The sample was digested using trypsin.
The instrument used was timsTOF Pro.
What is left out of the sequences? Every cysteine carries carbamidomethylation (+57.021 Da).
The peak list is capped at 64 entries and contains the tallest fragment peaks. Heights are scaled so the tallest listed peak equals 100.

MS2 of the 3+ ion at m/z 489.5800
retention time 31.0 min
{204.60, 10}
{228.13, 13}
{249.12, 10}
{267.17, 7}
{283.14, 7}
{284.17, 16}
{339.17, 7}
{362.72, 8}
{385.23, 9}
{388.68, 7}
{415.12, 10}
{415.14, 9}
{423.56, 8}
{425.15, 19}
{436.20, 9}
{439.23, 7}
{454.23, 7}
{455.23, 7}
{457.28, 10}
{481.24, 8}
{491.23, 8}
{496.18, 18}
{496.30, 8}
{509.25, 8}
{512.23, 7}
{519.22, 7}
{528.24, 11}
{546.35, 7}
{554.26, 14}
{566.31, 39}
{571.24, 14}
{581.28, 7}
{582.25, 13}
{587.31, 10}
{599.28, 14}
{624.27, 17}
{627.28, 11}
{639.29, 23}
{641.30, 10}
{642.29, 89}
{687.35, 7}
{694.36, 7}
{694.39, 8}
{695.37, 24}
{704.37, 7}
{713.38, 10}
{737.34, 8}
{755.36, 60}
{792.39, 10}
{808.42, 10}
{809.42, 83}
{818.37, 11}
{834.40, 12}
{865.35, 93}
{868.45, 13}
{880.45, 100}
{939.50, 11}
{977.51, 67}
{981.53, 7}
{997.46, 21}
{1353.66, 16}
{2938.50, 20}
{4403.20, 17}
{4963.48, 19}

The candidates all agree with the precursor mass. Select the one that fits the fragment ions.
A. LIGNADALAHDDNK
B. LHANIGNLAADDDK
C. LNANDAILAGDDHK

C, namely LNANDAILAGDDHK. The b and y ion matches total 1 for A, 1 for B and 10 for C.

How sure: very strong
Identified fragments: 228.13 (b2) | 284.17 (y2) | 528.24 (b5) | 571.24 (y5) | 581.28 (b6-H2O) | 582.25 (b6-NH3) | 599.28 (b6) | 624.27 (y6-H2O) | 642.29 (y6) | 694.36 (b7-H2O) | 737.34 (y7-H2O) | 755.36 (y7) | 808.42 (b8-NH3) | 868.45 (y8) | 939.50 (y9) | 1353.66 (y13)